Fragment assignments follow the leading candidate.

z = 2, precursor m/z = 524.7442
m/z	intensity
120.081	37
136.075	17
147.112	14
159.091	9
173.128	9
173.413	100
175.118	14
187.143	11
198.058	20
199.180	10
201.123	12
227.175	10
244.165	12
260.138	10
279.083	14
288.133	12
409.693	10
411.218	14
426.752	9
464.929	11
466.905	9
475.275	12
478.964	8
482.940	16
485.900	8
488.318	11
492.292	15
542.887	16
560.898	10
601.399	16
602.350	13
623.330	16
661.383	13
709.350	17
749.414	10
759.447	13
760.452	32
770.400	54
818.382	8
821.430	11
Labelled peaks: y1 (175.118); y4 (492.292); y5 (623.330); y6 (770.400); b2 (279.083); immonium F (120.081)
Suggested sequence: MM(+15.99)FMGFIR
Posterior probability: 50%
Next best: M(+15.99)MFMGFIR [45%]
From protein: Peroxiredoxin-like 2A (PRXL2A, Q9BRX8)
Protein positions: 148-155

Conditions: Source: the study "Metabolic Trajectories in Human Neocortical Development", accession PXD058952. Sample organism: Homo sapiens. Digest: trypsin. Instrument: Orbitrap Fusion (fragmentation by HCD).